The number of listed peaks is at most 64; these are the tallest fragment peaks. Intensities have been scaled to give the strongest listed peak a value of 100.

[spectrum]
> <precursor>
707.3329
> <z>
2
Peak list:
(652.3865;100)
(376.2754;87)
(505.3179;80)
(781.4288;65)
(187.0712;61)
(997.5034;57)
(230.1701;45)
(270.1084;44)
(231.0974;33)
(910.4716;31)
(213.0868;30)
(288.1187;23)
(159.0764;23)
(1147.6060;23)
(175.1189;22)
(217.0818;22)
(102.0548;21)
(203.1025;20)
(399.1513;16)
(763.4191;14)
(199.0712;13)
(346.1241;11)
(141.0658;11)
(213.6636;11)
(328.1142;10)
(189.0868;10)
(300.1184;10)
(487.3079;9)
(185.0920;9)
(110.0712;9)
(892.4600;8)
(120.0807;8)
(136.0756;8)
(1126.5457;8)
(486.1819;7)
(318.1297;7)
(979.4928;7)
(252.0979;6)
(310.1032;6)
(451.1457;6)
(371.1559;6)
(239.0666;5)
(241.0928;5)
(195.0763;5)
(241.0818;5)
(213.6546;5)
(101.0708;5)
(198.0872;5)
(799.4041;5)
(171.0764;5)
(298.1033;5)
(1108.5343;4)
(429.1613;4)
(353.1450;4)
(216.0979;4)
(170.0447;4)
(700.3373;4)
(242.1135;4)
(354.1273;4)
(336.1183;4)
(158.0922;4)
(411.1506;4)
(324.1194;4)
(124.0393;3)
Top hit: GETESEEFEK[TMT6plex] (very high)
Modified residues: a TMT 6/10/11-plex tag on K10
Molecular formula: C57[13C]4H93N12[15N]O25
Monoisotopic mass: 1412.6510 Da
Mass error: +0.2 ppm
Bonds covered: 8 of 9
Stretches of unproven order: G1-E2
Peak labels: y1 at 376.2754; y2 at 505.3179; y3 at 652.3865; y4 at 781.4288; y5 at 910.4716; y6 at 997.5034; y7 at 1126.5457; b2 at 187.0712; b3 at 288.1187; y2-H2O at 487.3079; y4-H2O at 763.4191; y5-H2O at 892.4600; y6-H2O at 979.4928; y7-H2O at 1108.5343; b3-H2O at 270.1084; b4-H2O at 399.1513; b5-H2O at 486.1819; a2 at 159.0764; internal ES-CO at 189.0868; internal ES-H2O at 199.0712; internal ET-CO at 203.1025; internal ET-H2O at 213.0868; internal ES at 217.0818; internal ET at 231.0974; internal TES-H2O at 300.1184; internal TES at 318.1297; internal ESE-H2O at 328.1142; internal ESE at 346.1241; Imm-E at 102.0548; Imm-F at 120.0807; cleaved tag at 230.1701

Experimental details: Sample: Homo sapiens. Recorded for this sample: material: esophageal biopsy; multiplexed: Barrett's esophagus, paired adjacent normal and non-Barrett's control biopsies. Proteolysis was carried out with trypsin. Measurements were performed with Q Exactive HF-X as the instrument. Note that fragments of known charge are reported as if singly charged.